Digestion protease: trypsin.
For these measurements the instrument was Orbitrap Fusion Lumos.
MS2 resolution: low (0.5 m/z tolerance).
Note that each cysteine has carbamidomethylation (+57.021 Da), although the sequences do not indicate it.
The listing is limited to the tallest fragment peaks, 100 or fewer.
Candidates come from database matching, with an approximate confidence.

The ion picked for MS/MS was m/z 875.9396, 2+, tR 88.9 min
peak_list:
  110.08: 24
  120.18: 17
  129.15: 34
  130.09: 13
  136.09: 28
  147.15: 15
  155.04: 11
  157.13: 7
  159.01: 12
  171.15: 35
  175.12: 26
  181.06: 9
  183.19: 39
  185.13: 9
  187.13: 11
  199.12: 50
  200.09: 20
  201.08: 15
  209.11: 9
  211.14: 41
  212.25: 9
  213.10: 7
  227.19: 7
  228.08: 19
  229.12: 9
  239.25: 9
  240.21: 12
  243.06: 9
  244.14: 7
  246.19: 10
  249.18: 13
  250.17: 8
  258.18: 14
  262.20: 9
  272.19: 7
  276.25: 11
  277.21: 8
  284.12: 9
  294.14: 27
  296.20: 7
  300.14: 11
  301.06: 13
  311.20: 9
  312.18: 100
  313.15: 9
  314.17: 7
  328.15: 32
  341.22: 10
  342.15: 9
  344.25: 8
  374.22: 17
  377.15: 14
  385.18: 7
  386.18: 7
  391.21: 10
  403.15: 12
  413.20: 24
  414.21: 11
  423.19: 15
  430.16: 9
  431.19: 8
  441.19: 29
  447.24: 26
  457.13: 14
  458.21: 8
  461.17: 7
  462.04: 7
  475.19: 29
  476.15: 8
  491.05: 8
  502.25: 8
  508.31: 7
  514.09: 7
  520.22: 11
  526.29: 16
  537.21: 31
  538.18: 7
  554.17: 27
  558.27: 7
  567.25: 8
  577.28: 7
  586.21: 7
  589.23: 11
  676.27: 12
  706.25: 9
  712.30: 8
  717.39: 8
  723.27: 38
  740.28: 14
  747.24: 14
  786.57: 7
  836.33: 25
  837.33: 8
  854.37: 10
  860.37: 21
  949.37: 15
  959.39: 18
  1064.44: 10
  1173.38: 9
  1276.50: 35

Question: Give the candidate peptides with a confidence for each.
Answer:
#1 TPLYPDDILWNFEK | 99%

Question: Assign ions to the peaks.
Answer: y1 at 147.15, y2 at 276.25, y3 at 423.19, y4 at 537.21, y5 at 723.27, y6 at 836.33, y7 at 949.37, y8 at 1064.44, y10 at 1276.50, b2 at 199.12, b3 at 312.18, b4 at 475.19, y1-H2O at 129.15, y4-NH3 at 520.22, y5-NH3 at 706.25, b2-H2O at 181.06, b3-H2O at 294.14, b4-H2O at 457.13, b5-H2O at 554.17, a2 at 171.15, a3 at 284.12, a4 at 447.24, imm. F at 120.18, imm. Y at 136.09, imm. W at 159.01, b4 iso1 at 476.15, y4 iso1 at 538.18, y6 iso1 at 837.33

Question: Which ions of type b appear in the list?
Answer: b2, b3 and b4.

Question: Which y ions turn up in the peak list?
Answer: y1, y2, y3, y4, y5, y6, y7, y8 and y10.

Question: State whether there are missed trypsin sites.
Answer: Zero.

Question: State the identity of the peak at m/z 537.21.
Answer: m/z 537.21: y4, the last 4 residues (NFEK), charge 1+.